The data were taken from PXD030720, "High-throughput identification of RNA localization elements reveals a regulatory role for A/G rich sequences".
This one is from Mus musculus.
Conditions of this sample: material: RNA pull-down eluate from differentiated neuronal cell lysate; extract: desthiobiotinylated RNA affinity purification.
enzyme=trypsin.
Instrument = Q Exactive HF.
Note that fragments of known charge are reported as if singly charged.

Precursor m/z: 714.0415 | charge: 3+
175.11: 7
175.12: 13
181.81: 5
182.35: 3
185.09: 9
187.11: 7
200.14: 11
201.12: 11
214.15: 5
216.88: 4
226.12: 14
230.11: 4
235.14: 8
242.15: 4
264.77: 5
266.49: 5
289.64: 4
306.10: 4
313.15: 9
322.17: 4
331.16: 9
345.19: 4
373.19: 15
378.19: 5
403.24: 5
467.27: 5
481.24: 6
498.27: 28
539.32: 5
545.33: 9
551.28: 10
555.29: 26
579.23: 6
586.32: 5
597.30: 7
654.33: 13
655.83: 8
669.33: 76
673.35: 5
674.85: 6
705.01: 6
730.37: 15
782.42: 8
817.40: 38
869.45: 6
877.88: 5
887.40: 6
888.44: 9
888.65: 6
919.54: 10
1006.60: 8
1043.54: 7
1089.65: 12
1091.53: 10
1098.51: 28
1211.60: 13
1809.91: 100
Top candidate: TTQIPQFILDNSLNGPPER, probability 99%
Chemical formula: C94H150N26O31 | Precursor error: +3.1 ppm | Explained intensity: 40% | Cleavages seen: 9 of 18 | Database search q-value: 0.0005 | Protein's organism: Mus musculus | Measured neutral mass: 2139.103 Da | Order not fixed by the main ion series: T1-Q3, I4-I8, D10-N11, P16-E18
Annotation: 175.12 y1 | 498.27 y4 | 555.29 y5 | 669.33 y6 | 782.42 y7 | 869.45 y8 | 1098.51 y10 | 1211.60 y11 | 331.16 b3 | 481.24 y4-NH3 | 597.30 y11-H2O++ | 654.33 y12-NH3++ | 185.09 b2-H2O | 313.15 b3-H2O | 175.11 a2 | 373.19 int PQF